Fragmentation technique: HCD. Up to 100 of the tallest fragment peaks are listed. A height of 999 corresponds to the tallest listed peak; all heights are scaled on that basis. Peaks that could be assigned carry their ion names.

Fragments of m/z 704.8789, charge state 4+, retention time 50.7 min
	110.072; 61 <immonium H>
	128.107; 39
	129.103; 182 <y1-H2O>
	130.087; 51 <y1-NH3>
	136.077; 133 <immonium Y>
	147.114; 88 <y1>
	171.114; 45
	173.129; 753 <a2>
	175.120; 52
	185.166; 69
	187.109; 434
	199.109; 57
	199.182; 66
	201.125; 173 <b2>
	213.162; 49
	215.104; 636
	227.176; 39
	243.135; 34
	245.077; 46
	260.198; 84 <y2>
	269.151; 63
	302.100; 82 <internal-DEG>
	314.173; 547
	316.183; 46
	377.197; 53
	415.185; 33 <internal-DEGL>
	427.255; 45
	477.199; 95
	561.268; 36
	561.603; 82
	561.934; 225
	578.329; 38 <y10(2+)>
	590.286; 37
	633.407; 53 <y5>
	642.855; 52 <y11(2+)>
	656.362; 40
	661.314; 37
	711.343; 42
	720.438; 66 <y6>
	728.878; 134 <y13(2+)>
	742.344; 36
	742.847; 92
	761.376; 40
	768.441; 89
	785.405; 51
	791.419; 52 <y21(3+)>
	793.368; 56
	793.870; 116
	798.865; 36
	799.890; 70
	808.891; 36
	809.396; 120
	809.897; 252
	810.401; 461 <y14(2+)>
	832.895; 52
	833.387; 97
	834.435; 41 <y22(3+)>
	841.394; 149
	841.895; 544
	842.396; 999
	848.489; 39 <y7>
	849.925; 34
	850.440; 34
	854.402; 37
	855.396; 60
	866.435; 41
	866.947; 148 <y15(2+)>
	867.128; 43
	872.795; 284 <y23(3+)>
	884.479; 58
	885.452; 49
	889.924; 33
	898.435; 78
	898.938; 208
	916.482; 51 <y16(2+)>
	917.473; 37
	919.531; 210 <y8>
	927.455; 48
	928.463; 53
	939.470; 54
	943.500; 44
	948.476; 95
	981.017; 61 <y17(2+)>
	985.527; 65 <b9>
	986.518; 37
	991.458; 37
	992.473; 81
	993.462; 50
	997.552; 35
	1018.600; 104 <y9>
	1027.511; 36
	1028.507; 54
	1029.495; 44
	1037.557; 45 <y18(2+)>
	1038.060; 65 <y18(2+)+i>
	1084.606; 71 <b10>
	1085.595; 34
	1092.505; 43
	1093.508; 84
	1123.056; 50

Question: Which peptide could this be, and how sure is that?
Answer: TVDEGLKIEVLYGDEHVAQSPYILK (confidence 99%)